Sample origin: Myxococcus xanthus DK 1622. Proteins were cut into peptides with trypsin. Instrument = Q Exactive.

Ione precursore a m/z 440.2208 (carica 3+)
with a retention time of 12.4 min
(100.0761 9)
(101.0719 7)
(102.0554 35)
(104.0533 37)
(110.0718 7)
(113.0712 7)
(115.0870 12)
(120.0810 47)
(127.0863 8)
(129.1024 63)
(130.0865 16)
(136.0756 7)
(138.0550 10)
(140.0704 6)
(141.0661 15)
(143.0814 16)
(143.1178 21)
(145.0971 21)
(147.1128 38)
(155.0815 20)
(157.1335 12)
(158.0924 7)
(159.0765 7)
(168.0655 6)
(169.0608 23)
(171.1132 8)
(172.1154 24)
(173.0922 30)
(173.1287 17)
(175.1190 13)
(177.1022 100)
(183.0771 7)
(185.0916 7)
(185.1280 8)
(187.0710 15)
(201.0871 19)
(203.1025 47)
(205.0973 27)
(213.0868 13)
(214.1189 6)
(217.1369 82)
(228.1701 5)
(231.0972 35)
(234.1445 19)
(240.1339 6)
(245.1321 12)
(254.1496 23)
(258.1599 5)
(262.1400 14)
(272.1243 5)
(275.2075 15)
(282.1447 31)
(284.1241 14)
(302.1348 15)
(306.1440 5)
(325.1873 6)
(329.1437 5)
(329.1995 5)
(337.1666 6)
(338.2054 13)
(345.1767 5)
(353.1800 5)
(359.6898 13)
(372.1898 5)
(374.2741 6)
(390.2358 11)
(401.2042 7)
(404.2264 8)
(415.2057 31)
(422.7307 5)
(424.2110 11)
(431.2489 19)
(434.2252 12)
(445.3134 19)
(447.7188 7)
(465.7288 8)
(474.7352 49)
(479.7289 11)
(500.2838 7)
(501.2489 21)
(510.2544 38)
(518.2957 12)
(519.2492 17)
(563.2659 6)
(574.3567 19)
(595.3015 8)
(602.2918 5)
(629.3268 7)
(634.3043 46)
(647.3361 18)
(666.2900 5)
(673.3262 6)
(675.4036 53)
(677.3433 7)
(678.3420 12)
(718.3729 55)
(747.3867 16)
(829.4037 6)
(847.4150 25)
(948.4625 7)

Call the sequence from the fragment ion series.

The precursor m/z of 440.2208 at charge 3+ translates to a neutral mass of 1317.641 Da.

y fragments, read from the C-terminus, starting with one water and one proton (19.018):
y1 147.1128: +128.0950 = K
y2 262.1400: +115.0272 = D
y3 390.2358: +128.0958 = K
y4 518.2957: +128.0599 = Q
y5 647.3361: +129.0404 = E
y6 718.3729: +71.0368 = A
y7 847.4150: +129.0421 = E
y8 948.4625: +101.0475 = T
MH+ minus the last y ion: 370.19 = a gap that this step does not resolve

Reading, N- to C-terminus: (370.19 Da)TEAEQKDK (unresolved stretches are given as masses).

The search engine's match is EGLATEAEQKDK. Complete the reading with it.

EGLA accounts for the 370.19 gap (calc. 370.185).
The peptide's calculated mass is 1317.641 Da.

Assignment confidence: 99%
Assignments: 147.1128: y1 | 262.1400: y2 | 390.2358: y3 | 518.2957: y4 | 647.3361: y5 | 718.3729: y6 | 359.6898: y6++ | 847.4150: y7 | 424.2110: y7++ | 948.4625: y8 | 474.7352: y8++ | 510.2544: y9++ | 595.3015: y11++ | 187.0710: b2 | 129.1024: y1-H2O | 130.0865: y1-NH3 | 500.2838: y4-H2O | 629.3268: y5-H2O | 829.4037: y7-H2O | 415.2057: y7-H2O++ | 465.7288: y8-H2O++ | 501.2489: y9-H2O++ | 169.0608: b2-H2O | 282.1447: b3-H2O | 353.1800: b4-H2O | 102.0554: a1 | 159.0765: a2 | 284.1241: int ATE-H2O | 302.1348: int ATE | 329.1437: int AEQ | 372.1898: int QKD | 101.0719: Q immonium
Another precursor seems to contribute: GFTEAVKK, charge 2, m/z 440.25; its peaks: 205.0973: b2 | 275.2075: y2 | 306.1440: b3 | 374.2741: y3 | 445.3134: y4 | 574.3567: y5 | 675.4036: y6